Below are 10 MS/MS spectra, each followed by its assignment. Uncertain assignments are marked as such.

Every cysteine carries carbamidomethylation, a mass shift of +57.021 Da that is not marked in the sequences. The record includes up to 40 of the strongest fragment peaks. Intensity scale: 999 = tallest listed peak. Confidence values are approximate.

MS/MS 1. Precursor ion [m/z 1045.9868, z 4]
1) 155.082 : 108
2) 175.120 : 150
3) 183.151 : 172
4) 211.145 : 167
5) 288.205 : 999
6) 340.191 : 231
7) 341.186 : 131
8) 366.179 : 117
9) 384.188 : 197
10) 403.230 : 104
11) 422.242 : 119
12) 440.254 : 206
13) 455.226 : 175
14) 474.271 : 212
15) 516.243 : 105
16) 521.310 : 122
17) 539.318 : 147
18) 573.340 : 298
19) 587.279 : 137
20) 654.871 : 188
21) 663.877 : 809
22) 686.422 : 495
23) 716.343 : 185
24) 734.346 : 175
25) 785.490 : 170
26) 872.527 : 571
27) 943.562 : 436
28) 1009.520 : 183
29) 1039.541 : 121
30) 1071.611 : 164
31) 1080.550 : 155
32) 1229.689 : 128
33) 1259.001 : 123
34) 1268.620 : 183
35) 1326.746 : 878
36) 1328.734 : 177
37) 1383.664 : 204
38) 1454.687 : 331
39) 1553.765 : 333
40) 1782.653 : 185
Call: AATSGQAFPQCVFDHWEM[+15.9949]M[+15.9949]SSDPLEPGTQASVLVADIR
Confidence: 90%
Precursor error: +4.9 ppm; Matched intensity: 72%
What each peak is: 175.12 = y1, 288.21 = y2, 403.23 = y3, 474.27 = y4, 573.34 = y5, 686.42 = y6, 785.49 = y7, 872.53 = y8, 943.56 = y9, 1071.61 = y10, 1229.69 = y12, 1326.75 = y13, 663.88 = y13^2, 516.24 = b6, 587.28 = b7, 734.35 = b8, 654.87 = y13-18^2, 716.34 = b8-18, 155.08 = PG internal, 183.15 = PL-28 internal, 211.15 = PL internal, 340.19 = PLE internal, 384.19 = PGTQ internal, 455.23 = PGTQA internal

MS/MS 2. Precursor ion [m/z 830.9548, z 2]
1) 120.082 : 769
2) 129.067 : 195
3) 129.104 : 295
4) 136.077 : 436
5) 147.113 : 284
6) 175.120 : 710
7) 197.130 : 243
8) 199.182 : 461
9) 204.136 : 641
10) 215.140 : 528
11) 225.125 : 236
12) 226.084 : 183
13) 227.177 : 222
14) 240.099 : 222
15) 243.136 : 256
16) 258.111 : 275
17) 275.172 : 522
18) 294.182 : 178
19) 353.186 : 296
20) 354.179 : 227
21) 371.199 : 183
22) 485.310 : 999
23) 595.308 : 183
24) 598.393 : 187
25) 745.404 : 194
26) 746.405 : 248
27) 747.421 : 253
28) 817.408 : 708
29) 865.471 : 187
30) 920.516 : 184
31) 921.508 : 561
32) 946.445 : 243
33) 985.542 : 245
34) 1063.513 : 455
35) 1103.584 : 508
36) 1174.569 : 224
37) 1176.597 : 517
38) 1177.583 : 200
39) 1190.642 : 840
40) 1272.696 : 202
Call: TSLSSSLSHYLPLAGK
Confidence: 80%
Also possible: TLSSSSLSHYLPLAGK (5%)
These differ by one swap of neighbours.
What each peak is under the best match: 147.11 = y1, 204.14 = y2, 275.17 = y3, 485.31 = y5, 598.39 = y6, 985.54 = y9, 1272.70 = y12, 1063.51 = b10, 1176.60 = b11, 129.10 = y1-18, 136.08 = immonium Y

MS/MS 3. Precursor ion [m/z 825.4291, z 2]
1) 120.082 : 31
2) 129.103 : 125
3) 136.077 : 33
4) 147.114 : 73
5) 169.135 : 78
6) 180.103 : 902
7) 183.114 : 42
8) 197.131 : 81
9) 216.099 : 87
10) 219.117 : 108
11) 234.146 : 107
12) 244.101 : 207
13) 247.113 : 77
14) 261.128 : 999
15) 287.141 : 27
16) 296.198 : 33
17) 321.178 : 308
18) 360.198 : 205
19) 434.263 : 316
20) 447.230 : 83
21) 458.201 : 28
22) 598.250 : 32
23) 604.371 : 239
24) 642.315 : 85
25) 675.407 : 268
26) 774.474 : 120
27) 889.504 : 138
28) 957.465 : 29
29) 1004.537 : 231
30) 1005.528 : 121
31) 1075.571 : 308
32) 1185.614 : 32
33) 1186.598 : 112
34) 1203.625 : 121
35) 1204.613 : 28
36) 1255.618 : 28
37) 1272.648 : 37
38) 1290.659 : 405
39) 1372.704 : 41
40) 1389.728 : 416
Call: IM[+15.9949]VSQADDVAGIISSK
Confidence: 99%
Precursor error: +5.7 ppm; Matched intensity: 75%
What each peak is: 147.11 = y1, 234.15 = y2, 321.18 = y3, 434.26 = y4, 604.37 = y6, 675.41 = y7, 774.47 = y8, 889.50 = y9, 1004.54 = y10, 1075.57 = y11, 1203.63 = y12, 1290.66 = y13, 1389.73 = y14, 261.13 = b2, 360.20 = b3, 447.23 = b4, 129.10 = y1-18, 1185.61 = y12-18, 1186.60 = y12-17, 1272.65 = y13-18, 1372.70 = y14-17, 197.13 = b2-64, 296.20 = b3-64, 216.10 = SQ internal, 219.12 = M[+15.9949]V-28 internal, 247.11 = M[+15.9949]V internal

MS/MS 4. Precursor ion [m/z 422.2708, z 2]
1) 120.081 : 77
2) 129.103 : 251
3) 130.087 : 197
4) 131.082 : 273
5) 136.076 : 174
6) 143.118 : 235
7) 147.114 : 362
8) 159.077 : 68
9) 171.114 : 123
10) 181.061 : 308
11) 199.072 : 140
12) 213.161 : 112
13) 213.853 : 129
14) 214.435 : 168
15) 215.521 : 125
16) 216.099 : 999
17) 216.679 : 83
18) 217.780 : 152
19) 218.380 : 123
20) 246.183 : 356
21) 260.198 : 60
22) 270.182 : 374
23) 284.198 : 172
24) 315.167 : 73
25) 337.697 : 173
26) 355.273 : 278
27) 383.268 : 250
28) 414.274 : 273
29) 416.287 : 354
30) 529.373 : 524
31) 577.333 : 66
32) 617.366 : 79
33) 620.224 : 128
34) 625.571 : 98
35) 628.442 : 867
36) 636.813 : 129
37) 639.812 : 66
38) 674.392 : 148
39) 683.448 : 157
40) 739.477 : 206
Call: SQVLGLVK
Confidence: 99%
Precursor error: +5.3 ppm; Matched intensity: 63%
What each peak is: 147.11 = y1, 246.18 = y2, 416.29 = y4, 529.37 = y5, 628.44 = y6, 216.10 = b2, 315.17 = b3, 129.10 = y1-18, 130.09 = y1-17, 739.48 = y7-17, 199.07 = b2-17, 143.12 = LG-28 internal, 171.11 = LG internal, 213.16 = VL internal, 270.18 = VLG internal, 284.20 = LGL internal, 383.27 = VLGL internal

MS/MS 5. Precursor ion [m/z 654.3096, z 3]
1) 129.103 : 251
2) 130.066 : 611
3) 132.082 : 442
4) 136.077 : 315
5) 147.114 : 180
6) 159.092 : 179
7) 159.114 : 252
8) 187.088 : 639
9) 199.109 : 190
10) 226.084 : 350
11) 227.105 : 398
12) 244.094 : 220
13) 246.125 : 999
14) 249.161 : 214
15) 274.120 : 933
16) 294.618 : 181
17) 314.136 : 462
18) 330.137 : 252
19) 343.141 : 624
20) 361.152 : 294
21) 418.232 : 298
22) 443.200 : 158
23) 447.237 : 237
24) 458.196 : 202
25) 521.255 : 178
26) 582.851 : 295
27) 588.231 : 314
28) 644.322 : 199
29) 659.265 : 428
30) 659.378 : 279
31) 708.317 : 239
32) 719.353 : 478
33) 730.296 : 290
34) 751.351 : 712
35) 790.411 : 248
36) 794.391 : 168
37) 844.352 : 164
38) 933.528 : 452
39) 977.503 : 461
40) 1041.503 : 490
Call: SWSVPESFPHVHNYM[+15.9949]K
Confidence: 90%
Precursor error: +6.7 ppm; Matched intensity: 49%
What each peak is: 147.11 = y1, 708.32 = y5, 1041.50 = y8, 521.26 = y8^2, 751.35 = y12^2, 274.12 = b2, 361.15 = b3, 129.10 = y1-18, 644.32 = y5-64, 977.50 = y8-64, 719.35 = y12-64^2, 343.14 = b3-18, 246.13 = a2, 314.14 = PES internal, 136.08 = immonium Y, 159.09 = immonium W

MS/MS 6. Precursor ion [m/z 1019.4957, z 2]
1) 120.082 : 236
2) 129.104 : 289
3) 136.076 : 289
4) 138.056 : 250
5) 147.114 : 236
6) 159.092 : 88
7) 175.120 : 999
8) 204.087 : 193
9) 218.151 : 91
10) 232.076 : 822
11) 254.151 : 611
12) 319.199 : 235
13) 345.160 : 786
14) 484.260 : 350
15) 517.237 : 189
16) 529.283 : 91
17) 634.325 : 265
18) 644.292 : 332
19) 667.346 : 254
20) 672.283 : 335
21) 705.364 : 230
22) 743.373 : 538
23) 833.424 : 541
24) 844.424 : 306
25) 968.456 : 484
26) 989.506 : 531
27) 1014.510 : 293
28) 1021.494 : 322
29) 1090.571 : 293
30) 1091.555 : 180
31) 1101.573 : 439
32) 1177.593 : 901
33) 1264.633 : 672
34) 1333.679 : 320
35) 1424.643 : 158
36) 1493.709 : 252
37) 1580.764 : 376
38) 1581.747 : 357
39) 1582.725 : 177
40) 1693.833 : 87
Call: ACLLSCGVSTGVGAAWETAK
Confidence: 99%
Precursor error: +5.3 ppm; Matched intensity: 46%
What each peak is: 147.11 = y1, 218.15 = y2, 319.20 = y3, 634.33 = y5, 705.36 = y6, 833.42 = y8, 989.51 = y10, 1090.57 = y11, 1177.59 = y12, 1333.68 = y14, 667.35 = y14^2, 1493.71 = y15, 1580.76 = y16, 1693.83 = y17, 232.08 = b2, 345.16 = b3, 129.10 = y1-18, 159.09 = immonium W

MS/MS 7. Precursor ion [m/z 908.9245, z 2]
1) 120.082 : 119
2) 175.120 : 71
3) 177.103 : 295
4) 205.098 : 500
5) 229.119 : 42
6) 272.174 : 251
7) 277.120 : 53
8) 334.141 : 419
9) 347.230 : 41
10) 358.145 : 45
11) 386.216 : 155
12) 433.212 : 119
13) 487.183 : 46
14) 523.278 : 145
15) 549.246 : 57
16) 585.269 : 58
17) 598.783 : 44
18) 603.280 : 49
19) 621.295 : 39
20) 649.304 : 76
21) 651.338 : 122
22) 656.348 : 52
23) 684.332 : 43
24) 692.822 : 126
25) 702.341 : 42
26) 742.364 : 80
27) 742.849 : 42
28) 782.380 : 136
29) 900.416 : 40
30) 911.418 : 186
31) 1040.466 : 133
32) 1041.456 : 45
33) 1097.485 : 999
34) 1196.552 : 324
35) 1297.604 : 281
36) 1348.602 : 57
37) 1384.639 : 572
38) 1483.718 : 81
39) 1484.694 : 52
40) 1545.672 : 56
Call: GFEVSTVGEEMQHNPR
Confidence: 99%
Precursor error: +7.4 ppm; Matched intensity: 92%
What each peak is: 175.12 = y1, 272.17 = y2, 386.22 = y3, 523.28 = y4, 651.34 = y5, 782.38 = y6, 911.42 = y7, 1040.47 = y8, 1097.49 = y9, 549.25 = y9^2, 1196.55 = y10, 598.78 = y10^2, 1297.60 = y11, 649.30 = y11^2, 1384.64 = y12, 692.82 = y12^2, 1483.72 = y13, 742.36 = y13^2, 205.10 = b2, 334.14 = b3, 433.21 = b4, 621.30 = b6, 1545.67 = b14, 603.28 = b6-18, 702.34 = b7-18, 177.10 = a2, 900.42 = prec-17^2, 229.12 = EV internal, 277.12 = FE internal, 120.08 = immonium F

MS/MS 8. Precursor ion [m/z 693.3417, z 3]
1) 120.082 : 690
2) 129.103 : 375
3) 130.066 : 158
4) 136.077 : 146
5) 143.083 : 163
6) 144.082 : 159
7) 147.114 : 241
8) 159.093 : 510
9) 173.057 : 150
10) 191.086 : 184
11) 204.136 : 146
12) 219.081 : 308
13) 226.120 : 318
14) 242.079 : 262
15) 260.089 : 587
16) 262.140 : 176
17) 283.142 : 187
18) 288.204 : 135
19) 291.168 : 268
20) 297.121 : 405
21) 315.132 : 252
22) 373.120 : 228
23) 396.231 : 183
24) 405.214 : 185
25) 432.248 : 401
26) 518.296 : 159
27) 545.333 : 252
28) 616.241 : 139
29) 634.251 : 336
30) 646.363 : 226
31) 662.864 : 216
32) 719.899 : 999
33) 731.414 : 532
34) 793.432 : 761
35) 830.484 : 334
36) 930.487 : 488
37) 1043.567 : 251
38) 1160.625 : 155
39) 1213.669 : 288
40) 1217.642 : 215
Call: M[+15.9949]SAEGAAVQGSGWVWLGLDK
Confidence: 90%
Precursor error: +4.5 ppm; Matched intensity: 30%
What each peak is: 147.11 = y1, 262.14 = y2, 432.25 = y4, 545.33 = y5, 731.41 = y6, 830.48 = y7, 1160.63 = y10, 1217.64 = y11, 634.25 = b7, 129.10 = y1-18, 616.24 = b7-18, 159.09 = immonium W

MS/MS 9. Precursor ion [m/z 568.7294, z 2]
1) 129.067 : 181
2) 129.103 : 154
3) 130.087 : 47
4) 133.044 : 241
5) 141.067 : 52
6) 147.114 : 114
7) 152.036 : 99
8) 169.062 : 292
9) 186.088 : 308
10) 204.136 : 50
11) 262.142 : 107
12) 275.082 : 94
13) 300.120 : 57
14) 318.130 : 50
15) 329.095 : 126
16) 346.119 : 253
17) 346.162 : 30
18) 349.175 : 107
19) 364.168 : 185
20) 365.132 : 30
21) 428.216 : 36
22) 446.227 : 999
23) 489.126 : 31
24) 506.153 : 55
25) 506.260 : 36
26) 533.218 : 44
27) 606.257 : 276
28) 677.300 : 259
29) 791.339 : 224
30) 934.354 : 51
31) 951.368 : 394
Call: GQCNACPSDK
Confidence: 99%
Precursor error: +4.9 ppm; Matched intensity: 85%
What each peak is: 147.11 = y1, 262.14 = y2, 349.18 = y3, 446.23 = y4, 606.26 = y5, 677.30 = y6, 791.34 = y7, 951.37 = y8, 186.09 = b2, 346.12 = b3, 129.10 = y1-18, 130.09 = y1-17, 428.22 = y4-18, 934.35 = y8-17, 169.06 = b2-17, 329.10 = b3-17, 318.13 = a3, 275.08 = CN internal, 300.12 = PSD internal, 506.15 = CNAC internal, 133.04 = immonium C(cam)

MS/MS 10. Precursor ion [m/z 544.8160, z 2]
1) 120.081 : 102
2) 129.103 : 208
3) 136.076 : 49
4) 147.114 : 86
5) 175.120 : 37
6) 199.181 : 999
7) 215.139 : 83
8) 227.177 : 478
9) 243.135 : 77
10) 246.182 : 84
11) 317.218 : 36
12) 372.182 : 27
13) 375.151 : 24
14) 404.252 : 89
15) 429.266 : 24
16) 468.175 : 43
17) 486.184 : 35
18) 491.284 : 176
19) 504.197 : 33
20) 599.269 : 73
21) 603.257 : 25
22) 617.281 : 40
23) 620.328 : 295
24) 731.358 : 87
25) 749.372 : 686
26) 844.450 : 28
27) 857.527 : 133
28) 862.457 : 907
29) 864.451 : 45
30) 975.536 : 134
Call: LLIEESSAVK
Confidence: 99%
Precursor error: +4.5 ppm; Matched intensity: 87%
What each peak is: 147.11 = y1, 246.18 = y2, 317.22 = y3, 404.25 = y4, 491.28 = y5, 620.33 = y6, 749.37 = y7, 862.46 = y8, 975.54 = y9, 227.18 = b2, 129.10 = y1-18, 731.36 = y7-18, 844.45 = y8-18, 199.18 = a2, 215.14 = IE-28 internal, 243.14 = IE internal, 375.15 = ESSA internal

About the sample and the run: The sample analysed here came from Arabidopsis thaliana. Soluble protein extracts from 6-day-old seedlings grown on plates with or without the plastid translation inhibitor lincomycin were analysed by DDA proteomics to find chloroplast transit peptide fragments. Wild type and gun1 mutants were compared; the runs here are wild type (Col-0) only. Enzymatic digestion was performed using trypsin. The instrument used was Q Exactive.